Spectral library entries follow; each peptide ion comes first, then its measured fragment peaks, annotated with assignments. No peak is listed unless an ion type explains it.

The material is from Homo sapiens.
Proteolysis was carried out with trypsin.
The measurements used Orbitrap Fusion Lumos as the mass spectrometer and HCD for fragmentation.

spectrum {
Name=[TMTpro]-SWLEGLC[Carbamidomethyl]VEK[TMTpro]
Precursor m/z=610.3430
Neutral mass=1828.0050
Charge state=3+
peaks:
1) 143.118 ... 5 [int GL-CO]
2) 159.092 ... 2 [immonium W]
3) 169.061 ... 3 [int EG-H2O]
4) 171.113 ... 2 [int GL]
5) 187.071 ... 2 [int EG]
6) 201.123 ... 4 [int VE-CO]
7) 215.139 ... 1 [int LE-CO]
8) 226.164 ... 2 [y_1 2+]
9) 229.118 ... 2 [int VE]
10) 232.111 ... 23 [int C[Carbamidomethyl]V-CO]
11) 243.134 ... 3 [int LE]
12) 260.106 ... 7 [int C[Carbamidomethyl]V]
13) 274.122 ... 3 [int LC[Carbamidomethyl]]
14) 281.680 ... 4 [y_2-H2O 2+]
15) 300.155 ... 3 [int LEG]
16) 305.215 ... 9 [cleaved tag]
17) 331.143 ... 3 [int GLC[Carbamidomethyl]]
18) 389.149 ... 2 [int C[Carbamidomethyl]VE]
19) 392.247 ... 11 [b_1]
20) 420.236 ... 3 [y_4 2+]
21) 451.320 ... 63 [y_1]
22) 550.332 ... 5 [a_2]
23) 560.316 ... 4 [b_2-H2O]
24) 562.352 ... 17 [y_2-H2O]
25) 578.326 ... 33 [b_2]
26) 580.363 ... 95 [y_2]
27) 663.415 ... 6 [a_3]
28) 679.431 ... 41 [y_3]
29) 691.410 ... 42 [b_3]
30) 792.458 ... 3 [a_4]
31) 820.453 ... 33 [b_4]
32) 822.439 ... 2 [y_4-NH3]
33) 839.462 ... 28 [y_4]
34) 859.463 ... 5 [b_5-H2O]
35) 877.474 ... 100 [b_5]
36) 962.563 ... 12 [a_6]
37) 972.548 ... 2 [b_6-H2O]
38) 990.558 ... 33 [b_6]
39) 1009.568 ... 3 [y_6]
40) 1121.586 ... 2 [y_7-NH3]
41) 1122.594 ... 3 [a_7]
42) 1150.589 ... 7 [b_7]
}
Match confidence: 99%